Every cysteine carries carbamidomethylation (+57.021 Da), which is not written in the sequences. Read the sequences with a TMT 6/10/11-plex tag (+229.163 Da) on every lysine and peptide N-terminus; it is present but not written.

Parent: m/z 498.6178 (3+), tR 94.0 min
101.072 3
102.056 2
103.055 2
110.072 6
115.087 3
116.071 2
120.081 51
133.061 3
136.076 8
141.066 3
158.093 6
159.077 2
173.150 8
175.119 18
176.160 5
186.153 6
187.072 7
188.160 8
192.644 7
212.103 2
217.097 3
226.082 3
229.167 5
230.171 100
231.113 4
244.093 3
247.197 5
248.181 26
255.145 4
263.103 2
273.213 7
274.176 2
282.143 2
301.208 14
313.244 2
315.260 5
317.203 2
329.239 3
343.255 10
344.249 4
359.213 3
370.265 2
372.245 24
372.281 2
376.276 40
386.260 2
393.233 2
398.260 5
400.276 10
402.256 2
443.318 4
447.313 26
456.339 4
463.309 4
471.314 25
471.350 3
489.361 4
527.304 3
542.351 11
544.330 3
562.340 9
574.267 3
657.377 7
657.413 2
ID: AAVADQFDAK - almost certain
Formula: C61[13C]8H110N14[15N]2O20
Theoretical neutral mass: 1492.8291 Da
Mass error: +1.6 ppm
Share of listed intensity explained: 61%
Cleavages seen: 8 of 9
Neutral mass: 1492.832 Da
Order not shown by the fragments: Q6-F7
Labelled peaks: 101.07 -> immonium Q; 120.08 -> immonium F; 159.08 -> AD-CO internal; 187.07 -> AD internal; 230.17 -> cleaved tag; 244.09 -> DQ internal; 263.10 -> FD internal; 273.21 -> a1; 301.21 -> b1; 344.25 -> a2; 372.25 -> b2; 376.28 -> y1; 443.32 -> a3; 447.31 -> y2; 471.31 -> b3; 542.35 -> b4; 544.33 -> y3-H2O; 562.34 -> y3; 657.38 -> b5

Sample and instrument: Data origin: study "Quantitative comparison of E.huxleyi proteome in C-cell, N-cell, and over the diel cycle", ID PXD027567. Taxon: Emiliania huxleyi. Digestion was done with trypsin. MS2 spectra: HCD, acquired on Q Exactive HF.